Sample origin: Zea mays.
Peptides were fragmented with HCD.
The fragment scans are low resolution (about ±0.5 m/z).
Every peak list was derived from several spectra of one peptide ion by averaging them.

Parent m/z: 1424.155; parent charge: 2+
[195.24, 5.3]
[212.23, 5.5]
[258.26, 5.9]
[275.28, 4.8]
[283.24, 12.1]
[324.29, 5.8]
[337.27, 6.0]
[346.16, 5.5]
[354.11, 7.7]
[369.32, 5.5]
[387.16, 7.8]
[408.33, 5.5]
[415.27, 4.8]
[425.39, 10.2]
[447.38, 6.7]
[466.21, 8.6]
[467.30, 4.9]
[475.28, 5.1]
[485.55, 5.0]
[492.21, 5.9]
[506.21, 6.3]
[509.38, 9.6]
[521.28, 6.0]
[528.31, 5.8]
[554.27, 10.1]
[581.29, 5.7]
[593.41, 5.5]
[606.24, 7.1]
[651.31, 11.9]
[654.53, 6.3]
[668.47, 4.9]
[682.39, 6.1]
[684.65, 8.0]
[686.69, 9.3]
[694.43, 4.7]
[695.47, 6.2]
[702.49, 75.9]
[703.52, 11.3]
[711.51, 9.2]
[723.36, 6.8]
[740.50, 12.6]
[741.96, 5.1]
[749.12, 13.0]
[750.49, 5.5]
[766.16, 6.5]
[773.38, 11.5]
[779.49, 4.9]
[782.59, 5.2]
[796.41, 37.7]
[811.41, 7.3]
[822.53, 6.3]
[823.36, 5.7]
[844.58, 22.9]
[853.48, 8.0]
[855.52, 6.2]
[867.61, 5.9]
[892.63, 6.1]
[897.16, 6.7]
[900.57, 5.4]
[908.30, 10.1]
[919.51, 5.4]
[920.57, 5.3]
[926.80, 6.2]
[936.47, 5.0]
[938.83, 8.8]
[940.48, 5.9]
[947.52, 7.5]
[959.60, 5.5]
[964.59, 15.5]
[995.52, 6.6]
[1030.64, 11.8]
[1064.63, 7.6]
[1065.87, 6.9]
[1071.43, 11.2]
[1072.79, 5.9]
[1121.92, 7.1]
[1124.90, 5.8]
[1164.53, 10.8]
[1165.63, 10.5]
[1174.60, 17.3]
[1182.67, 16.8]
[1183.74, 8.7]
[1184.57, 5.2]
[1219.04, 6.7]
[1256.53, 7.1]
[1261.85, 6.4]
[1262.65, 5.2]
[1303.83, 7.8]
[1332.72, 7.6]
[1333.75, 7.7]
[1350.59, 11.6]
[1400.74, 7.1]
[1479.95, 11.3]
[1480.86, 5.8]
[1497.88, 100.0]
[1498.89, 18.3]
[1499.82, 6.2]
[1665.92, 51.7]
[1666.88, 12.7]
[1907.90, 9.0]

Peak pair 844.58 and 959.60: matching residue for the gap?
The spacing of 115.02 matches aspartate (D), whose residue mass is 115.03.

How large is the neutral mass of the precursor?
The calculation (m/z − 1.00728) × 2 returns 2846.295 Da.

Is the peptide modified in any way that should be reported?
The answer is no.

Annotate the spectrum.
258.26 = y3-NH3, 275.28 = y3, 346.16 = y4, 369.32 = b4-H2O, 387.16 = b4, 447.38 = y5, 466.21 = b5-H2O, 581.29 = b6-NH3, 651.31 = b7-H2O, 702.49 = y8, 703.52 = y8 M+1, 723.36 = b8-NH3, 740.50 = b8, 773.38 = y9, 811.41 = b9, 844.58 = y10, 940.48 = b10, 959.60 = y11, 1030.64 = y12, 1164.53 = b13-H2O, 1174.60 = y14, 1182.67 = b13, 1183.74 = b13 M+1, 1261.85 = b14-H2O, 1303.83 = y15, 1332.72 = b15-H2O, 1333.75 = b15-NH3, 1350.59 = b15, 1400.74 = y16, 1479.95 = y17-H2O, 1497.88 = y17, 1498.89 = y17 M+1, 1665.92 = y19, 1666.88 = y19 M+1, 1907.90 = y22

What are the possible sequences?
{"AEDAPNAAAEGGQPAPPEGSADAAPSATAGAK": "high, 99%"}

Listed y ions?
y3, y4, y5, y8, y9, y10, y11, y12, y14, y15, y16, y17, y19 and y22.

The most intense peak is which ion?
mz=1497.88; ion=y17; description=the last 17 residues (PPEGSADAAPSATAGAK), charge 1+